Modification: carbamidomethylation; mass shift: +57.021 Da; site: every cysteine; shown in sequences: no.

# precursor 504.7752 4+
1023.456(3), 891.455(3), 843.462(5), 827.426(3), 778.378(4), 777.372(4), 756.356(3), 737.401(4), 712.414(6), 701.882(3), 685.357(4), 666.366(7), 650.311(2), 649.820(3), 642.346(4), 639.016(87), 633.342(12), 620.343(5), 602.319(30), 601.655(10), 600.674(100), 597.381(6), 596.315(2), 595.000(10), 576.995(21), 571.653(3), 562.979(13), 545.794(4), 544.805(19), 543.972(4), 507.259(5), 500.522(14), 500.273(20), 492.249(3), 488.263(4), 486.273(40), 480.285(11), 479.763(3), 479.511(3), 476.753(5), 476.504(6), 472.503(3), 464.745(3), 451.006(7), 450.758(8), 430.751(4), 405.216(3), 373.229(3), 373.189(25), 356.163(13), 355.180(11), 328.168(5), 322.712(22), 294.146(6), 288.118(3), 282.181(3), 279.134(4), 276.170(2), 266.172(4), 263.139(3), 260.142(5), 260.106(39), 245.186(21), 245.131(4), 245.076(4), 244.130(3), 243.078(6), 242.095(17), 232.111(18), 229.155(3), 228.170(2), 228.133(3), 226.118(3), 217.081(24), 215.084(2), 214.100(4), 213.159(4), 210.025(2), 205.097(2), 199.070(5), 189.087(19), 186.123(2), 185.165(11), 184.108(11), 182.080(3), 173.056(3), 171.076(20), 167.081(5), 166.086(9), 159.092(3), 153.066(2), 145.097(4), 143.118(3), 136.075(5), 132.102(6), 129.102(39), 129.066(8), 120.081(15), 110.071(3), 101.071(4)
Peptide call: TDAVRAAKDEVSESRRLL
Est. probability: 0.99
Chemical formula: C83H146N28O30; Mass error: -2.1 ppm; Bond coverage: 14 of 17; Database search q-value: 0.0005; Observed mass: 2015.072 Da; Specificity: one end was not made by the enzyme
Assignments:
y1+ 132.102
a2+ 189.087
b2-H2O+ 199.070
b2+ 217.081
internal-KD 244.130
internal-DE 245.076
y2+ 245.186
b5-H2O++ 263.139
b3+ 288.118
y5++ 322.712
y7++ 430.751
y16++++ 450.758
y16++++ M+1 451.006
b9++ 464.745
y17++++ 479.511
y17++++ M+1 479.763
y8++ 480.285
precursor-H2O++++ 500.273
precursor-NH3++++ 500.522
y14+++ 543.972
y9++ 544.805
y15+++ 576.995
b6-H2O+ 596.315
y16+++ 600.674
y10++ 602.319
y17+++ 639.016
y11++ 666.366
b7+ 685.357
y12++ 701.882
y13++ 737.401
y7-NH3+ 843.462

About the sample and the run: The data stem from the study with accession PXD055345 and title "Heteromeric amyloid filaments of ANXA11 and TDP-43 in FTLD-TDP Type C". The biological source of the sample is Homo sapiens. The sample: material: prefrontal cortex, sarkosyl-insoluble filament extract; clinical group: FTLD-TDP type C; extract: sarkosyl-insoluble, chymotrypsin digest; fraction: 2. Proteins were cut into peptides with chymotrypsin. MS2 spectra: HCD, acquired on Q Exactive Plus.